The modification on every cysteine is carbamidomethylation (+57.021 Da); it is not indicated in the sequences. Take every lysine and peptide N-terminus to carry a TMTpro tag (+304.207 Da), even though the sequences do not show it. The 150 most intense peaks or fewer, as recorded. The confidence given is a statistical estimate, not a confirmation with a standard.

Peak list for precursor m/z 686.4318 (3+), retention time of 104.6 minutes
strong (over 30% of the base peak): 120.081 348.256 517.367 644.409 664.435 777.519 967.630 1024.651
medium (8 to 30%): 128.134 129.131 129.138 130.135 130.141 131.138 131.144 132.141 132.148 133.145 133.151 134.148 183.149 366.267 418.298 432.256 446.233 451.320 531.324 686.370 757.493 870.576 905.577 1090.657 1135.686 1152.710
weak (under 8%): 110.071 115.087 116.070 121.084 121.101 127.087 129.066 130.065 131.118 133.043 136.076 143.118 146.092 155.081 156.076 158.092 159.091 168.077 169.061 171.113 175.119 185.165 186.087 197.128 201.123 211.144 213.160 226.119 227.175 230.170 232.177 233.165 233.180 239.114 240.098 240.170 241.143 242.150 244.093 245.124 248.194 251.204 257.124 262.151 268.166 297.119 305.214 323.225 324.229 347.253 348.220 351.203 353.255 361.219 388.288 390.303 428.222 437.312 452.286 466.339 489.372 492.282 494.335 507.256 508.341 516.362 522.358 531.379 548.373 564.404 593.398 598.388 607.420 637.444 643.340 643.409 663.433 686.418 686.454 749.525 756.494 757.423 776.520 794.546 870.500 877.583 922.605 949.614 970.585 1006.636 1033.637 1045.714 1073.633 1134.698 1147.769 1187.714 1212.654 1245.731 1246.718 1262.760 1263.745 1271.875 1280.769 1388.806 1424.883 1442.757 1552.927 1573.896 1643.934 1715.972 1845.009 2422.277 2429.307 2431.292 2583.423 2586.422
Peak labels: 175.119 [y(1) +R], 262.151 [y(2) +S], 361.219 [y(3) +V], 432.256 [y(4) +A], 531.324 [y(5) +V], 644.409 [y(6) +L], 757.493 [y(7) +L], 870.576 [y(8) +L], 967.630 [y(9) +P], 1024.651 [y(10) +G], 1152.710 [y(11) +Q], 1280.769 [y(12) +Q], 418.298 [b(1) +L], 517.367 [b(2) +V], 664.435 [b(3) +F], 777.519 [b(4) +L], 905.577 [b(5) +Q], 1033.637 [b(6) +Q], 1090.657 [b(7) +G], 1187.714 [b(8) +P], 158.092 [y(1)-NH3], 245.124 [y(2)-NH3], 949.614 [y(9)-H2O], 1006.636 [y(10)-H2O], 1134.698 [y(11)-H2O], 1135.686 [y(11)-NH3], 1262.760 [y(12)-H2O], 1263.745 [y(12)-NH3], 1073.633 [b(7)-NH3], 390.303 [a(1)], 489.372 [a(2)], 749.525 [a(4)], 877.583 [a(5)], 127.087 [internal GP-CO], 143.118 [internal VA-CO], 155.081 [internal GP], 171.113 [internal VA], 183.149 [internal PL-CO], 185.165 [internal LV-CO], 186.087 [internal QG], 211.144 [internal PL], 213.160 [internal LV], 227.175 [internal LL], 242.150 [internal LQ], 257.124 [internal QQ], 268.166 [internal GPL], 324.229 [internal PLL], 437.312 [internal PLLL], 607.420 [internal PLLLVA], 120.081 [immonium F], 305.214 [tag ion], 128.134 [tag reporter], 129.131 [tag reporter], 129.138 [tag reporter], 130.135 [tag reporter], 130.141 [tag reporter], 131.138 [tag reporter], 131.144 [tag reporter], 132.141 [tag reporter], 132.148 [tag reporter], 133.145 [tag reporter], 133.151 [tag reporter], 134.148 [tag reporter], 121.084 [immonium F 13C]
Best hit: LVFLQQGPLLLVAVSR
Estimated confidence: confident, 99%
Alternatives: none
Mods: only the fixed ones; Monoisotopic mass: 2056.2733 Da; Mass error: +0.1 ppm; Matched intensity: 74%; Bond coverage: 15 of 15; Residues whose order the peaks leave open: none

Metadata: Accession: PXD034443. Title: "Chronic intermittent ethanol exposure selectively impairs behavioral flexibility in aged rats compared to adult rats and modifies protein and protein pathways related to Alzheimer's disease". Source organism: Rattus norvegicus. Experimental condition: material: hippocampus; time: aged (70 weeks old at start); tmt mix: ethanol gavage and water gavage rats; fraction: 10. Enzymatic digestion was performed using trypsin. The experiment used Q Exactive HF as its mass spectrometer.